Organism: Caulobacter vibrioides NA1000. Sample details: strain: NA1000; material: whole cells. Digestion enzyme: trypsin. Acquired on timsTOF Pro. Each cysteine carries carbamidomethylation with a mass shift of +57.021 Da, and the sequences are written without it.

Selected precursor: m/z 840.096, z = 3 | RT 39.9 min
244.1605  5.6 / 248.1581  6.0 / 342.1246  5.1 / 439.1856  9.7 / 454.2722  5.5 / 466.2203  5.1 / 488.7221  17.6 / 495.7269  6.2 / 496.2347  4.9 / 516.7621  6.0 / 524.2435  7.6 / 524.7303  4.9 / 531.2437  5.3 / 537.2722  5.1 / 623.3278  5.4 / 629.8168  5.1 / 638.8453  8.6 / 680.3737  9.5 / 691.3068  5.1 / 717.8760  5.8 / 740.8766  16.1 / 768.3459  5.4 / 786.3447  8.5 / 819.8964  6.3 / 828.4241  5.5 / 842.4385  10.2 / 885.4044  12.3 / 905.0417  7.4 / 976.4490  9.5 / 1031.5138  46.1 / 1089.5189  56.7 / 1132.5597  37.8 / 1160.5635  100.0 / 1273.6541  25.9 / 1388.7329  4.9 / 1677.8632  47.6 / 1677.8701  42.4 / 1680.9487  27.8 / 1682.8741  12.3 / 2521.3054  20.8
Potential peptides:
- M[+15.9949]TQDKADAVLALITPTTDYAHVK [0.90]
Modified residues: oxidation on M1 | Molecular formula: C110H180N28O37S | Calculated monoisotopic mass: 2517.2785 Da | Intensity explained: 50% | From protein: Multifunctional fatty acid oxidation complex subunit alpha FadJ (CCNA_00074, A0A0H3C4F3) | Residues: 379-401 | Order not shown by the fragments: M1-A6, D7-A8, P15-Y19, A20-K23
Explained peaks:
| m/z | ion |
|---|---|
| 439.19 | b8++ |
| 454.27 | y4+ |
| 488.72 | b9++ |
| 623.33 | y11++ |
| 691.31 | b6+ |
| 976.45 | b9+ |
| 1031.51 | y9+ |
| 1089.52 | b10+ |
| 1132.56 | y10+ |
| 1160.56 | b11+ |
| 1273.65 | b12+ |